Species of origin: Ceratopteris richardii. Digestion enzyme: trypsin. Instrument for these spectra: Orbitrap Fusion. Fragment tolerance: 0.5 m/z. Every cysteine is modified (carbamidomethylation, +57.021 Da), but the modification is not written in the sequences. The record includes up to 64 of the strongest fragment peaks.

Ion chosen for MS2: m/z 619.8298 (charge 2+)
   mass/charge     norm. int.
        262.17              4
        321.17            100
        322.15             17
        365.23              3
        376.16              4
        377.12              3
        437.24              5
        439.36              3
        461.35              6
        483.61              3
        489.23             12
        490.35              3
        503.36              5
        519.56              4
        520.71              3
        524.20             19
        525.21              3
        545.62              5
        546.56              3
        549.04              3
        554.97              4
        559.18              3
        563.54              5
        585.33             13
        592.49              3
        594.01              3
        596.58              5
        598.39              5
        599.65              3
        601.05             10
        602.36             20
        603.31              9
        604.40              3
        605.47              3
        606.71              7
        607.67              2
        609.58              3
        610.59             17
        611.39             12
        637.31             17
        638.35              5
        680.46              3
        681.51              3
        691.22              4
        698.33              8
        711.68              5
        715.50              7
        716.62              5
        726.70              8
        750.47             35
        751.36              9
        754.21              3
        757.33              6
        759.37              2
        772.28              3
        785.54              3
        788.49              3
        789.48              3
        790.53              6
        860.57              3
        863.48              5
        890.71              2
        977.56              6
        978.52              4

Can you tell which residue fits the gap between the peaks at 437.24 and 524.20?
The distance between the peaks is 86.96, which fits the residue mass of serine (S), 87.03.

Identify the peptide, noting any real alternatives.
FNNILLSFDR
Est. probability: 99%

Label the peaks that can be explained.
437.24 [y3], 524.20 [y4], 637.31 [y5], 750.47 [y6], 863.48 [y7], 977.56 [y8], 262.17 [b2], 376.16 [b3], 489.23 [b4], 602.36 [b5], 715.50 [b6], 585.33 [b5-NH3], 698.33 [b6-NH3], 785.54 [b7-NH3], 461.35 [a4], 610.59 [p-H2O 2+], 490.35 [b4 M+1], 525.21 [y4 M+1], 603.31 [b5 M+1], 638.35 [y5 M+1], 751.36 [y6 M+1], 978.52 [y8 M+1]

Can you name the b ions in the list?
b2, b3, b4, b5 and b6.